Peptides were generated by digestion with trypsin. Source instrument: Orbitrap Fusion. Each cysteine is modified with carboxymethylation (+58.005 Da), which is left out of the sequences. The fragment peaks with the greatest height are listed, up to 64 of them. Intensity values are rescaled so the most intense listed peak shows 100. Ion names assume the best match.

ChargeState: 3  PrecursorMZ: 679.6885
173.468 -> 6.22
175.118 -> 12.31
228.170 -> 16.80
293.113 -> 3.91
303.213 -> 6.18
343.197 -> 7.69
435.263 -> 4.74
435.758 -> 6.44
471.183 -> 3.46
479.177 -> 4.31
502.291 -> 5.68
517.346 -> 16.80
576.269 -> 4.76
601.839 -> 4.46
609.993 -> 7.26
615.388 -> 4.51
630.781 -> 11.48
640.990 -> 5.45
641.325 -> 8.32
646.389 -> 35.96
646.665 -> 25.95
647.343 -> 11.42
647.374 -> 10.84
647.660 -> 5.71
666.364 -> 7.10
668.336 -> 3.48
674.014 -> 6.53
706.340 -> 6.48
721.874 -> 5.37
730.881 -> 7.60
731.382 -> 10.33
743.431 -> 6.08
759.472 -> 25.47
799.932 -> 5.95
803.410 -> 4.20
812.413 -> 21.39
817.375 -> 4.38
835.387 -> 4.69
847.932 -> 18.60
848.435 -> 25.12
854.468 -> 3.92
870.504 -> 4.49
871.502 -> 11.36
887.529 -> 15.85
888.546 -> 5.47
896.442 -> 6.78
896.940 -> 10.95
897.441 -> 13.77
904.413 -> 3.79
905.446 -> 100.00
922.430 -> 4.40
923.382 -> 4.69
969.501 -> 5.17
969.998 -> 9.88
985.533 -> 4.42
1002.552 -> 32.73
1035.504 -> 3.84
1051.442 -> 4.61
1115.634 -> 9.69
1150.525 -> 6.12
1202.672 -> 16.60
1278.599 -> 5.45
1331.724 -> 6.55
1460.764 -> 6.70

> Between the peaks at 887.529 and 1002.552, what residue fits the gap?
The match is aspartate (D): gap 115.023, residue mass 115.027.

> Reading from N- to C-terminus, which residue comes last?
Arginine, R.

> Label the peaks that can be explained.
175.118 [y1 +R], 303.213 [y2 +K], 517.346 [y4 +TL], 646.389 [y5 +E], 759.472 [y6 +L], 887.529 [y7 +Q], 1002.552 [y8 +D], 1115.634 [y9 +L], 1202.672 [y10 +S], 601.839 [y10(2+)], 1331.724 [y11 +E], 666.364 [y11(2+)], 1460.764 [y12 +E], 730.881 [y12(2+)], 812.413 [y13(2+) +Y], 847.932 [y14(2+) +A], 905.446 [y15(2+) +N(deam)], 969.501 [y16(2+) +K], 646.665 [y16(3+)], 228.170 [b2 +VK], 343.197 [b3 +N(deam)], 706.340 [b6 +AYE], 835.387 [b7 +E], 1035.504 [b9 +SL], 1150.525 [b10 +D], 1278.599 [b11 +Q], 870.504 [y7-17], 435.263 [y7-18(2+)], 435.758 [y7-17(2+)], 985.533 [y8-17], 721.874 [y12-18(2+)], 803.410 [y13-18(2+)], 896.442 [y15-18(2+)], 896.940 [y15-17(2+)], 817.375 [b7-18], 904.413 [b8-18], 630.781 [b11-18(2+)], 674.014 [p-17(3+)], 293.113 [int(YE)], 479.177 [int(N(deam)AYE)], 731.382 [y12(2+) iso1], 848.435 [y14(2+) iso1], 897.441 [y15-17(2+) iso1], 969.998 [y16(2+) iso1]

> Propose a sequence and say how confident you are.
1) VKN(deam)AYEESLDQLETLKR: very strong